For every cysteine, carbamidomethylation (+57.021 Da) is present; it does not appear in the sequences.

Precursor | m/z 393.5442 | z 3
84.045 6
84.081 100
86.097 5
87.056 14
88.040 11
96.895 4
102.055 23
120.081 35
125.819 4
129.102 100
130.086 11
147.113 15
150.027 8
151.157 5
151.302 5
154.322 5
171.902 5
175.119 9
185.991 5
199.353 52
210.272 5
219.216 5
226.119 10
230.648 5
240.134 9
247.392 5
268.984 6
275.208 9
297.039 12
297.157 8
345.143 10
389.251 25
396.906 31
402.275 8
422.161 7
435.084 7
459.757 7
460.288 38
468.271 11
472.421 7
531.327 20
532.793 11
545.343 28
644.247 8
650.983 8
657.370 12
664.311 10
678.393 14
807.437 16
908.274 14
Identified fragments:
* 84.05 = imm. E-H2O
* 84.08 = imm. K-NH3
* 87.06 = a1+
* 102.06 = imm. E
* 120.08 = imm. F
* 129.10 = y1-H2O+
* 130.09 = y1-NH3+
* 147.11 = y1+
* 230.65 = y4++
* 275.21 = y2+
* 389.25 = y3+
* 459.76 = y8-NH3++
* 460.29 = y4+
* 468.27 = y8++
* 531.33 = y5+
* 532.79 = y9++
* 678.39 = y6+
* 807.44 = y7+
Top candidate: NEKEFAANKK (0.99)
Calculated mass: 1177.6091 Da | Precursor mass error: +1.4 ppm | Matched intensity: 58% | Backbone bonds with an ion: 9 of 9 | Order not shown by the fragments: none

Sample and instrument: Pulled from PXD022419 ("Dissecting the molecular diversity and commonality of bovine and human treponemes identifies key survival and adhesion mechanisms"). Sample conditions: organism: Treponema phagedenis; material: cell pellet. Digested with trypsin. Instrument used: Q Exactive.